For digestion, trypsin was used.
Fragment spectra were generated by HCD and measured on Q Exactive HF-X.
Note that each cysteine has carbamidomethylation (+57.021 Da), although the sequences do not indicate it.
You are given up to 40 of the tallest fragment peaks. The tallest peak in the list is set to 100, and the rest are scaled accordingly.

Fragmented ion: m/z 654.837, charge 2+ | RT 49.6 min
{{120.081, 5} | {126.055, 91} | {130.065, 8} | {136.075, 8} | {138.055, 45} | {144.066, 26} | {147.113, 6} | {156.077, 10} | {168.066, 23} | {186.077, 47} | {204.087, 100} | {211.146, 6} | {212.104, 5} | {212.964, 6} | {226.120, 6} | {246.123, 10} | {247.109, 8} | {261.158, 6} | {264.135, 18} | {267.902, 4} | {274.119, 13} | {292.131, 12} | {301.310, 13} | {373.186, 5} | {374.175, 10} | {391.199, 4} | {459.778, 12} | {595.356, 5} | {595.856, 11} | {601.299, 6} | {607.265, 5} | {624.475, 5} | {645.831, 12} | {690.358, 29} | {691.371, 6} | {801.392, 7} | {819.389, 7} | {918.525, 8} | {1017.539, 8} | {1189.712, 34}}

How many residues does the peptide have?
11 amino acid residues.

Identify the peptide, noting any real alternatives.
QYVVEPNFANK, probability 99%

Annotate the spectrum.
immonium F = 120.08; immonium Y = 136.08; y1 = 147.11; y2 = 261.16; a2 = 264.14; b2-H2O = 274.12; b2 = 292.13; b3-H2O = 373.19; b3-NH3 = 374.18; b3 = 391.20; b5-H2O = 601.30; p-H2O++ = 645.83; y6 = 690.36; y7-H2O = 801.39; y9 = 1017.54

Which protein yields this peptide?
Vitrin (VIT, Q6UXI7), residues 438 to 448.

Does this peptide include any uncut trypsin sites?
No site was missed.